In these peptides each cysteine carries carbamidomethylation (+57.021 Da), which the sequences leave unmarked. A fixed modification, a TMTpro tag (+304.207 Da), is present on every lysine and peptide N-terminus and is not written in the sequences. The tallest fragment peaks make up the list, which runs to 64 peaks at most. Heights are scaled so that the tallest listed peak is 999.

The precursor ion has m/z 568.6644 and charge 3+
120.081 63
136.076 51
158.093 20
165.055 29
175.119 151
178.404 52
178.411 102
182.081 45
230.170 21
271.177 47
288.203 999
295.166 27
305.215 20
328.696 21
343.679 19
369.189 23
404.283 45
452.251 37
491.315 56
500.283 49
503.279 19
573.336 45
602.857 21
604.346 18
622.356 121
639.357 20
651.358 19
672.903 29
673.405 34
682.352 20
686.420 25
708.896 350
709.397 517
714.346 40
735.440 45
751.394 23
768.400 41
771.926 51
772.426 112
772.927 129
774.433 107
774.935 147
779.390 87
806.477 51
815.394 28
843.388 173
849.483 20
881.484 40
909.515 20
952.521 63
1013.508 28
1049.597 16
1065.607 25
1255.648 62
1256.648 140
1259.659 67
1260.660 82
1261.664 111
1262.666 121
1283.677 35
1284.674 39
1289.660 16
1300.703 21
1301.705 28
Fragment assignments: 175.119 (y(1)) | 288.203 (y(2)) | 500.283 (y(4)) | 328.696 (y(5)²⁺) | 1300.703 (y(11)) | 404.283 (b(1)) | 491.315 (b(2)) | 622.356 (b(3)) | 735.440 (b(4)) | 806.477 (b(5)) | 602.857 (b(8)²⁺) | 708.896 (b(10)²⁺) | 158.093 (y(1)-NH3) | 271.177 (y(2)-NH3) | 639.357 (y(5)-NH3) | 768.400 (y(6)-NH3) | 881.484 (y(7)-NH3) | 952.521 (y(8)-NH3) | 1065.607 (y(9)-NH3) | 1283.677 (y(11)-NH3) | 604.346 (b(3)-H2O) | 369.189 (internal RPD) | 305.215 (tag ion) | 709.397 (b(10)²⁺ M+1) | 1284.674 (y(11)-NH3 M+1) | 1301.705 (y(11) M+1)
Sequence: VSMIALERPDLR
Conf.: 0.99
Not ruled out: none found
Mods: only the fixed ones | Precursor error: -0.6 ppm | Bond coverage: 9 of 11 | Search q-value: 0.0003 | Species: Homo sapiens | Observed mass: 1702.971 Da | Residues the ladder does not order: L6-E7, P9-D10

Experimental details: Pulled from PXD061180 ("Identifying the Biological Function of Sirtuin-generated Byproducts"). The biological source of the sample is Homo sapiens. Enzymatic digestion was performed using trypsin. Mass spectrometer: Orbitrap Fusion Lumos. Fragmentation method: HCD.